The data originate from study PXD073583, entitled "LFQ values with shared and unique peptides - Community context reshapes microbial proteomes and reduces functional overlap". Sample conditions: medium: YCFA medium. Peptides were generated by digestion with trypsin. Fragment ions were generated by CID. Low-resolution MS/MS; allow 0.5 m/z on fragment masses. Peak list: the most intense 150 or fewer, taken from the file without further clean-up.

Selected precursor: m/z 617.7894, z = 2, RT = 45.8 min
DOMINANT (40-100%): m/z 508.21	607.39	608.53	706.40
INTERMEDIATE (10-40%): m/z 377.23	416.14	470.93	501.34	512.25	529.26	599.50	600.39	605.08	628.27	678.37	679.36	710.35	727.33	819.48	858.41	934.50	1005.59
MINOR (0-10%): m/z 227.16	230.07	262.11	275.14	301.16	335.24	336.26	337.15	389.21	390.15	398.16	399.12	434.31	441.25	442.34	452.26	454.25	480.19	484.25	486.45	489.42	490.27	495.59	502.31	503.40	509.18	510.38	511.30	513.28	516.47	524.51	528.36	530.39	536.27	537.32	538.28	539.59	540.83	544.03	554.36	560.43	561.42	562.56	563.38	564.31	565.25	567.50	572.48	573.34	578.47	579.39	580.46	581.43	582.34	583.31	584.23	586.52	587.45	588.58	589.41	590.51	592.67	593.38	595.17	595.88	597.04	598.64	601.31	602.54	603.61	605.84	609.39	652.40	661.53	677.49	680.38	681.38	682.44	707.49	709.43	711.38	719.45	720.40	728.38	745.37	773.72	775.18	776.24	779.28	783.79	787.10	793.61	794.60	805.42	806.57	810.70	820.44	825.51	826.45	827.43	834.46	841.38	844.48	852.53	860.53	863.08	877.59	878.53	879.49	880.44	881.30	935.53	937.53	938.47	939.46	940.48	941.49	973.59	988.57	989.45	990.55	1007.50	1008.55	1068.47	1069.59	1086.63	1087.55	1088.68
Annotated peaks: {"230.07": "b(2)+", "262.11": "y(2)+", "301.16": "b(3)+", "377.23": "y(3)+", "398.16": "b(4)-H2O+", "399.12": "b(4)-NH3+", "416.14": "b(4)+", "490.27": "y(4)-H2O+", "508.21": "y(4)+", "509.18": "y(4)+ isotope", "512.25": "b(5)-NH3+", "513.28": "b(5)-NH3+ isotope", "529.26": "b(5)+", "530.39": "b(5)+ isotope", "607.39": "y(5)+", "608.53": "y(5)+ isotope", "628.27": "b(6)+", "706.40": "y(6)+", "707.49": "y(6)+ isotope", "710.35": "b(7)-NH3+", "711.38": "b(7)-NH3+ isotope", "727.33": "b(7)+", "728.38": "b(7)+ isotope", "819.48": "y(7)+", "820.44": "y(7)+ isotope", "841.38": "b(8)-NH3+", "858.41": "b(8)+", "934.50": "y(8)+", "935.53": "y(8)+ isotope", "988.57": "y(9)-NH3+", "989.45": "y(9)-NH3+ isotope", "1005.59": "y(9)+"}
Top candidate: DNADIVVMDSR 0.99
Theoretical neutral mass: 1233.5660 Da
Matched intensity: 49%
Backbone bonds with an ion: 8 of 10
Stretches of unproven order: D1-N2, S10-R11